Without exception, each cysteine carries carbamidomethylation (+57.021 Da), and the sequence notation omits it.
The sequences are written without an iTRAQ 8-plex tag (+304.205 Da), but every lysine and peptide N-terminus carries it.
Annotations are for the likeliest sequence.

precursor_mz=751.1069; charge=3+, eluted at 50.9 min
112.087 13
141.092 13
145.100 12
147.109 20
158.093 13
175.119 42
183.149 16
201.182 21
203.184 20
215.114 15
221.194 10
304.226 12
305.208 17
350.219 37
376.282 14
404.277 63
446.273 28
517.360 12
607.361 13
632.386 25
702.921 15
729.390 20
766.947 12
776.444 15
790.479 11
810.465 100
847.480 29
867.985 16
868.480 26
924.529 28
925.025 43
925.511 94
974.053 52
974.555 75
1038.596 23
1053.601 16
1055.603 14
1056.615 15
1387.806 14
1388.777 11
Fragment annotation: {"imm(R-NH3)": 112.09, "y1-NH3": 158.09, "y1": 175.12, "y2-NH3": 215.11, "a1": 376.28, "b1": 404.28, "y4": 446.27, "b2": 517.36, "b9^2": 607.36, "b3": 632.39, "y13^2": 702.92, "y7": 729.39, "y15^2": 766.95, "b5": 776.44, "b13^2": 790.48, "y16^2": 810.47, "b6": 847.48, "y17^2": 867.99, "y17^2 iso1": 868.48, "y18^2": 924.53, "y18^2 iso1": 925.03, "y9": 925.51, "y10": 1038.60, "y13-NH3": 1387.81}
Peptide: VLDSGAPIRIPVGPETLGR, 99%
Modifications: only the fixed ones
Molecular formula: C93[13C]7H171N28[15N]O29
Calculated mass: 2250.3003 Da
Error: -0.6 ppm
Matched intensity: 65%
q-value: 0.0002
From protein: ATP synthase subunit beta (ATP5F1B, A0A8C2SEU8)
Residues: 180-198
Precursor neutral mass: 2250.299 Da
Residues the ladder does not order: P7-R9, P11-V12, P14-E15, T16-G18

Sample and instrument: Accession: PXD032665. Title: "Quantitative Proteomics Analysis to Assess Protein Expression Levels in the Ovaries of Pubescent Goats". Sample origin: Capra hircus. Sample details: strain: Anhui white goat; material: ovary; itraq mix: prepubertal and pubertal ovaries. Enzyme used for proteolysis: trypsin. Instrument of acquisition: Q Exactive HF.